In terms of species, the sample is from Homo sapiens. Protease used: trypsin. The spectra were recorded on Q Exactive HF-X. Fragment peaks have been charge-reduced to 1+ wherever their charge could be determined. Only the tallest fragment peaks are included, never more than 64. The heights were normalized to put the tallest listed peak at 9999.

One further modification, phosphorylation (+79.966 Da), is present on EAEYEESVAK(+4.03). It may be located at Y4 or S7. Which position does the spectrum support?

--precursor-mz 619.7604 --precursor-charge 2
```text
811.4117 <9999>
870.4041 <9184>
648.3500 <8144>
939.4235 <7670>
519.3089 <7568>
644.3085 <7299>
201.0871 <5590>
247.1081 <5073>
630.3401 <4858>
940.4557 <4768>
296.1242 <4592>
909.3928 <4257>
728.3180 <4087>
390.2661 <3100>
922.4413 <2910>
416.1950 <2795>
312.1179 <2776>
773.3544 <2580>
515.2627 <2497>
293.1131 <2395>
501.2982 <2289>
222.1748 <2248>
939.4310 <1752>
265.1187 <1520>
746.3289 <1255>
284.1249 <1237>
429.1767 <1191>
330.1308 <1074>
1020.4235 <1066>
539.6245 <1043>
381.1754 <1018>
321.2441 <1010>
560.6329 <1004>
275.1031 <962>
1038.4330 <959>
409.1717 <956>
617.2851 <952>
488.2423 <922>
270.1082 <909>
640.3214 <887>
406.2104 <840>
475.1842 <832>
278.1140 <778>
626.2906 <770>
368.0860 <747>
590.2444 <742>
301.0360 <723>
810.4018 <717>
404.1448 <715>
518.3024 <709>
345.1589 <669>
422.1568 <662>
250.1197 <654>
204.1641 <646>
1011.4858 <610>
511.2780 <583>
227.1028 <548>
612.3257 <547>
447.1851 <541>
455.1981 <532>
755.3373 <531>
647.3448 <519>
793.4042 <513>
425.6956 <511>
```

S7 accounts for y4 at 488.2423, y5 at 617.2851 and y6 at 746.3289, which Y4 cannot do. The site is S7, and the peptide is written EAEYEES(+79.97)VAK(+4.03).

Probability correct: 99%
Ion assignments: 201.0871 (b2); 204.1641 (y2-H2O); 222.1748 (y2); 265.1187 (int EY-CO); 275.1031 (int EY-H2O); 293.1131 (int EY); 312.1179 (b3-H2O); 321.2441 (y3); 330.1308 (b3); 390.2661 (y4-H3PO4); 404.1448 (int EYE-H2O); 406.2104 (y7-H3PO4++); 422.1568 (int EYE); 455.1981 (y7++); 475.1842 (b4-H2O); 488.2423 (y4); 519.3089 (y5-H3PO4); 617.2851 (y5); 648.3500 (y6-H3PO4); 728.3180 (y6-H2O); 746.3289 (y6); 811.4117 (y7-H3PO4); 909.3928 (y7); 940.4557 (y8-H3PO4); 1011.4858 (y9-H3PO4); 1020.4235 (y8-H2O); 1038.4330 (y8)